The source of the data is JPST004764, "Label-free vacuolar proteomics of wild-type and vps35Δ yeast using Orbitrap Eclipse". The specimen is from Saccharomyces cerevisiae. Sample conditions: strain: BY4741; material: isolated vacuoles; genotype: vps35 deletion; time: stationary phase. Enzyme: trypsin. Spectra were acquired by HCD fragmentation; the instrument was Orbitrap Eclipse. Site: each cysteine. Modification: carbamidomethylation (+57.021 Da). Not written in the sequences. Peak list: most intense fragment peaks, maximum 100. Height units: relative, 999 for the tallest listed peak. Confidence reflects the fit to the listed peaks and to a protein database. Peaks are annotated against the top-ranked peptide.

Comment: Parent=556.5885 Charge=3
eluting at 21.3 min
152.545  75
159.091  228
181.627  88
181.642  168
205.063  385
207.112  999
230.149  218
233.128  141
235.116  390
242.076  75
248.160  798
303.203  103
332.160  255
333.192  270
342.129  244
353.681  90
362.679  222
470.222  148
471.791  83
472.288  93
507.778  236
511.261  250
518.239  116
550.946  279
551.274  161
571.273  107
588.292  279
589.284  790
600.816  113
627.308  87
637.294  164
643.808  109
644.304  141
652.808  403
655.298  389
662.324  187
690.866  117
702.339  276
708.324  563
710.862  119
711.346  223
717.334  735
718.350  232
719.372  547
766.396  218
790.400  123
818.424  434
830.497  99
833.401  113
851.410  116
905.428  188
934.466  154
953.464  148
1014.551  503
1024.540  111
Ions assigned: 159.091 W immonium, 207.112 a(2), 333.192 y(2), 551.274 y(9)-NH3++, 588.292 y(10)++, 643.808 y(11)-H2O++, 644.304 y(5)-H2O, 652.808 y(11)++, 662.324 y(5), 708.324 y(12)-H2O++, 717.334 y(12)++, 790.400 y(6), 905.428 y(7)
Ranked matches:
1. AYEEGNVDKAEEWK (confidence 0.99)
Mods: none
Theoretical neutral mass: 1666.7475 Da
Cleavages seen: 7 of 13
Another precursor seems to contribute: HPYAWPVTKPEDTK/3 at m/z 556.95, with 248.160 y(2), 589.284 y(5), 655.298 b(5), 818.424 y(7), 1014.551 y(9)